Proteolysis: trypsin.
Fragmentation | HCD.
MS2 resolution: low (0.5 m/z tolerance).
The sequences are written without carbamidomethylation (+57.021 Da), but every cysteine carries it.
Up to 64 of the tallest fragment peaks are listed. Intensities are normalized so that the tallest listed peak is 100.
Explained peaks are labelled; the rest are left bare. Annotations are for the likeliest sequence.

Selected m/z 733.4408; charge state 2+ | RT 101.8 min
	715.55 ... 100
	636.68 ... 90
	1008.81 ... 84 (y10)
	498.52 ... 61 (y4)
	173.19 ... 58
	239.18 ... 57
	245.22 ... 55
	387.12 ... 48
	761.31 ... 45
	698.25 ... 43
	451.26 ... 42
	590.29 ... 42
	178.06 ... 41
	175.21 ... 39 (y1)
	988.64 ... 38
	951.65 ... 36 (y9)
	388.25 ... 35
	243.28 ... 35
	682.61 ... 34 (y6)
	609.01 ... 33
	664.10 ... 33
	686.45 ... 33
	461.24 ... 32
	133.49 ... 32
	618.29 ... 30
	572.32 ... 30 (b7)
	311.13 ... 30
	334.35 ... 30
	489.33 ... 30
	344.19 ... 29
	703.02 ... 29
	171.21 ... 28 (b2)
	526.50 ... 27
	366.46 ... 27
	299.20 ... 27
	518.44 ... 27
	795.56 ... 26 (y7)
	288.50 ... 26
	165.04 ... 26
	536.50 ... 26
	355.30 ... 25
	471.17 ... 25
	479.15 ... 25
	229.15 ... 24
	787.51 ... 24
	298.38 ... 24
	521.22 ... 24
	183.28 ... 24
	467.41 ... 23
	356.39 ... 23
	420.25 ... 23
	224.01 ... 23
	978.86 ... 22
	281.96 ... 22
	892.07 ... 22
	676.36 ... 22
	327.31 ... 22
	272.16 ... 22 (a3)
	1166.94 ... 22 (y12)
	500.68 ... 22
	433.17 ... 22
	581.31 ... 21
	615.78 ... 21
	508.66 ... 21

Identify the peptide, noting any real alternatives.
1. LGEGTGGVLALPLLR (0.99)